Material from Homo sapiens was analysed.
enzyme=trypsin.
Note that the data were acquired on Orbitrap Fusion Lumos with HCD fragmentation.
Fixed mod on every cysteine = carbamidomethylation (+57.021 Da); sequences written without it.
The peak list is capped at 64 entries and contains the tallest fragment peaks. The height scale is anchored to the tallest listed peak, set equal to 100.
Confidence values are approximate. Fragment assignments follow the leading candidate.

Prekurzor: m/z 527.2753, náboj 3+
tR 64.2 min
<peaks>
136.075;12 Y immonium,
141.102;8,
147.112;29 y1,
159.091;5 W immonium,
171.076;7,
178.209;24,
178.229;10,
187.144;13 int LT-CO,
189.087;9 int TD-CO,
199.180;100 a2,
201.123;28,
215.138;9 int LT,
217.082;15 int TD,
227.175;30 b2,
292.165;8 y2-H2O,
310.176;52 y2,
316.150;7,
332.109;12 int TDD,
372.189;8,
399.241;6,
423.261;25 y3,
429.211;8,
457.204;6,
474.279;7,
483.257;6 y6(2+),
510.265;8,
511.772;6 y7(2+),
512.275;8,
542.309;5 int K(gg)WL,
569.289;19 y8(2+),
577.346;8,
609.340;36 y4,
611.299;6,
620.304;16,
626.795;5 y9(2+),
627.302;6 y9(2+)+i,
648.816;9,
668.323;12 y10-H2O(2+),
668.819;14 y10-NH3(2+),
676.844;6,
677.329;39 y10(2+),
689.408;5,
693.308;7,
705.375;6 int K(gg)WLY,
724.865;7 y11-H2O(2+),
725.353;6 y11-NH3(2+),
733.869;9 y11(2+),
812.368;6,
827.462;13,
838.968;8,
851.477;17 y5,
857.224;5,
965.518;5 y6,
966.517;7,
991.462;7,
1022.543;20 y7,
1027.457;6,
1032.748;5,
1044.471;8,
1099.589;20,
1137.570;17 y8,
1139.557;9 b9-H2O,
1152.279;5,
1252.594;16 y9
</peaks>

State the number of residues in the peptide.
A total of 12 residues.

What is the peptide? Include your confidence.
LLTDDGNK(gg)WLYK [0.99]

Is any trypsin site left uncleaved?
Zero.

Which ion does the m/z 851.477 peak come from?
m/z 851.477 corresponds to y5, i.e. the last 5 residues (KWLYK), charge 1+.